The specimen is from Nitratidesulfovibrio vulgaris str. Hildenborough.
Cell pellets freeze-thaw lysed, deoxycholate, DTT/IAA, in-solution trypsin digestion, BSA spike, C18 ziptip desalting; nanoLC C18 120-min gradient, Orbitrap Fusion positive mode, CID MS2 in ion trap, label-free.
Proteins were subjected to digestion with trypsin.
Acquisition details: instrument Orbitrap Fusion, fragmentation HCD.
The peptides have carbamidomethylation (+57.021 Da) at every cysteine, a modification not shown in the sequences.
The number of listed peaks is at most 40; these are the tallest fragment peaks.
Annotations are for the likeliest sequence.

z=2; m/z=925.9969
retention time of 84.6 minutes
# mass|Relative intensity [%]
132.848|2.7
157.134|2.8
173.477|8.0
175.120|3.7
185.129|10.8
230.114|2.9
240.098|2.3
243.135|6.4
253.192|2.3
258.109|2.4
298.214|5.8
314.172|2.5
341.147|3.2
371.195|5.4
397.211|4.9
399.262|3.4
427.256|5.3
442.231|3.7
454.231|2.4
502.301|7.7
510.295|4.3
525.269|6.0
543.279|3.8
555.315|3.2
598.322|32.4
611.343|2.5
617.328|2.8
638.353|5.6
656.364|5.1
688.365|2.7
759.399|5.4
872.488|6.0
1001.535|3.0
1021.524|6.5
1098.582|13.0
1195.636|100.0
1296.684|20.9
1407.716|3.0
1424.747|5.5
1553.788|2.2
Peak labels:
175.120  y1
502.301  y4
617.328  y5
688.365  y6
759.399  y7
872.488  y8
1001.535  y9
1098.582  y10
1195.636  y11
598.322  y11++
1296.684  y12
1424.747  y13
1553.788  y14
185.129  b2
298.214  b3
427.256  b4
555.315  b5
656.364  b6
1407.716  y13-NH3
638.353  b6-H2O
157.134  a2
399.262  a4
230.114  internal QT
240.098  internal EQ-H2O
243.135  internal LE
258.109  internal EQ
314.172  internal ALE
371.195  internal LEQ
442.231  internal ALEQ
Best match: IALEQTPPELAADIVDR 99%
Modified residues: none
Chemical formula: C81H135N21O28
Precursor mass error: +0.4 ppm
Matched intensity: 86%
From protein: Cell shape-determining protein MreB (mreB-1, Q72DZ0)
Location: 274-290
Species: Nitratidesulfovibrio vulgaris
Observed mass: 1849.979 Da